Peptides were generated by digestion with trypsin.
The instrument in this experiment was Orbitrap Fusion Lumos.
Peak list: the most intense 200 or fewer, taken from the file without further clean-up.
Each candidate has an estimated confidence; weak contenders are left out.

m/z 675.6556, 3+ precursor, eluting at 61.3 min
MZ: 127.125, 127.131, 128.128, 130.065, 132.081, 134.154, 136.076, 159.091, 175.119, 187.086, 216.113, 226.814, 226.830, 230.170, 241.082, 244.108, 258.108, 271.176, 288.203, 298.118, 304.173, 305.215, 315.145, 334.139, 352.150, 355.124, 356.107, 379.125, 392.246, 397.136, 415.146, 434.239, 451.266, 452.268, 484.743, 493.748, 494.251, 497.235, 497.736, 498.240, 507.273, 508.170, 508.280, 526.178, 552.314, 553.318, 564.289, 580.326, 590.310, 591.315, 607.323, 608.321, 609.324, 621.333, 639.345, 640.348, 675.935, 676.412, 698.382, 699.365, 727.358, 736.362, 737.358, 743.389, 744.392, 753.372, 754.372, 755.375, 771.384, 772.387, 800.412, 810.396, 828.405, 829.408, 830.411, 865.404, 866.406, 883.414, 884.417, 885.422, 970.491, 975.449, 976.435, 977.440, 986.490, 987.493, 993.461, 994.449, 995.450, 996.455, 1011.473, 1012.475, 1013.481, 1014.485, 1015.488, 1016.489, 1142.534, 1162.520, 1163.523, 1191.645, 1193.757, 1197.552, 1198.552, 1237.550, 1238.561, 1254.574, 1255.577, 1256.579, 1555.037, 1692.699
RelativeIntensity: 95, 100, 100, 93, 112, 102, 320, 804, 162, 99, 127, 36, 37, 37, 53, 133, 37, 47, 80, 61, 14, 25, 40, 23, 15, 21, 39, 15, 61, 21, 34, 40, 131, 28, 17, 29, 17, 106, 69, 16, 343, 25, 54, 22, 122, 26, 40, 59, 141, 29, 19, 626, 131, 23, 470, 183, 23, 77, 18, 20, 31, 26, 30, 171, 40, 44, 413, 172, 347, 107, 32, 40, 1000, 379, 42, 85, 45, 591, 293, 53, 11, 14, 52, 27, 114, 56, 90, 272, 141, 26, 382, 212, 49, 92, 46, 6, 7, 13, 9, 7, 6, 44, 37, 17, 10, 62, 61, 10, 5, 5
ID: [+304.2071]-SDTYGWQEDSTYIR
Match confidence: secure
Molecular formula: C83[13C]7H130N20[15N]2O31; Monoisotopic mass: 2023.9448 Da; Mass error: +0.1 ppm; Intensity explained: 90%; Bond coverage: 13 of 13; Neutral mass: 2023.945 Da
Annotated peaks:
reporter ion: 127.125
reporter ion: 127.131
reporter ion: 128.128
reporter ion: 134.154
imm. Y: 136.076
imm. W: 159.091
y1: 175.119
int. GW-CO: 216.113
int. GW: 244.108
int. QE: 258.108
y2-NH3: 271.176
y2: 288.203
cleaved tag: 305.215
int. WQ: 315.145
int. STY-H2O: 334.139
int. STY: 352.150
b1: 392.246
y3-NH3: 434.239
y3: 451.266
y3 13C: 452.268
y8-H2O++: 497.235
y8-H2O++ 13C: 497.736
y8-H2O++ 13C2: 498.240
b2: 507.273
b2 13C: 508.280
y4: 552.314
y4 13C: 553.318
a3: 580.326
b3-H2O: 590.310
b3-H2O 13C: 591.315
b3: 608.321
b3 13C: 609.324
y5-H2O: 621.333
y5: 639.345
y5 13C: 640.348
y6-H2O: 736.362
a4: 743.389
a4 13C: 744.392
b4-H2O: 753.372
y6: 754.372
y6 13C: 755.375
b4: 771.384
b4 13C: 772.387
a5: 800.412
b5-H2O: 810.396
b5: 828.405
b5 13C: 829.408
b5 13C2: 830.411
y7-H2O: 865.404
y7-H2O 13C: 866.406
y7: 883.414
y7 13C: 884.417
y7 13C2: 885.422
a6: 986.490
a6 13C: 987.493
y8-H2O: 993.461
y8-NH3: 994.449
y8-NH3 13C: 995.450
y8-NH3 13C2: 996.455
y8: 1011.473
y8 13C: 1012.475
y8 13C2: 1013.481
b6: 1014.485
b6 13C: 1015.488
b6 13C2: 1016.489
b7: 1142.534
y9: 1197.552
y9 13C: 1198.552
y10-NH3: 1237.550
y10-NH3 13C: 1238.561
y10: 1254.574
y10 13C: 1255.577
y10 13C2: 1256.579